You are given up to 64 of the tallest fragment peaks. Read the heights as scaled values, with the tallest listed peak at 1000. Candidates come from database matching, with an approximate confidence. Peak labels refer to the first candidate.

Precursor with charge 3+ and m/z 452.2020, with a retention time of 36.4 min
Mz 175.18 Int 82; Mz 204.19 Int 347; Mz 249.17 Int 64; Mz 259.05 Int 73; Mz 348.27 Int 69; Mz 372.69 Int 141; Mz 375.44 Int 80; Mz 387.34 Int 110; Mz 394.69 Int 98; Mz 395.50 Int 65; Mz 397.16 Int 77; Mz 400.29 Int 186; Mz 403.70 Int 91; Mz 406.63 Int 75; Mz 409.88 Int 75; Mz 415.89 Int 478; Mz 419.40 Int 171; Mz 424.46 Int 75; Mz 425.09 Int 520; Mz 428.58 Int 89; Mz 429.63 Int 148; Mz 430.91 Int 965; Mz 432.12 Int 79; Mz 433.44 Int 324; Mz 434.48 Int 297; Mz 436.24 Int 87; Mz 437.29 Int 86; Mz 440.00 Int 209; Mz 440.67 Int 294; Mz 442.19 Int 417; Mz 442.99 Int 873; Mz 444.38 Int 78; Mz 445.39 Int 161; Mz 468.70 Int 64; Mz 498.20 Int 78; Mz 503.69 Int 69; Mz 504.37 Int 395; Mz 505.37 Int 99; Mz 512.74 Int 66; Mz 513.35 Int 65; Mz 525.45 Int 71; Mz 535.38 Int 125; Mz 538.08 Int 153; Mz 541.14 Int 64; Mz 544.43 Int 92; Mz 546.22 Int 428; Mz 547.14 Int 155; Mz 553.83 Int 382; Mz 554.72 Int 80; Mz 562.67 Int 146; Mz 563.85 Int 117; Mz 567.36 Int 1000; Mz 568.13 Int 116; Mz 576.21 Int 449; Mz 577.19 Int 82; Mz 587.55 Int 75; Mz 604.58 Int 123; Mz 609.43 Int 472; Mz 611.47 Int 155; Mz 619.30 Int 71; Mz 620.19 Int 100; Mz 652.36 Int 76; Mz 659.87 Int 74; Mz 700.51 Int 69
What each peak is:
- 204.19: y2
- 652.36: y5
- 400.29: y6++
- 468.70: y7++
- 504.37: y8++
- 553.83: y9++
- 249.17: b2
- 348.27: b3
- 445.39: b7++
- 576.21: b9++
- 436.24: b7-H2O++
- 567.36: b9-H2O++
- 604.58: y10++ or b10++
Peptide call: M(+15.99)TVAHM(+15.99)WFDGK 99%
PTMs: oxidation on M1 and oxidation on M6
Mass error: -0.3 ppm
Share of listed intensity explained: 27%
Observed mass: 1353.584 Da
Stretches of unproven order: M1-T2, F8-D9, G10-K11

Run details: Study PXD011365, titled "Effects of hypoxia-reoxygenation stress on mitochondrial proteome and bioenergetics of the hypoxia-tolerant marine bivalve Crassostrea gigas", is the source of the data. In terms of species, the sample is from Magallana gigas. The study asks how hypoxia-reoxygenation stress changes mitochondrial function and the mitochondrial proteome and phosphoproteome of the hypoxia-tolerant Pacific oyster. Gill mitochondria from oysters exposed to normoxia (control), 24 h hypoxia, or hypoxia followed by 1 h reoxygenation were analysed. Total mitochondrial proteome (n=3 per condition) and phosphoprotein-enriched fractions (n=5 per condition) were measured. Conditions of this sample: material: gill mitochondria. Proteolytic enzyme: trypsin. Peptides were fragmented with CID. Expect fragment mass errors of up to 0.5 m/z.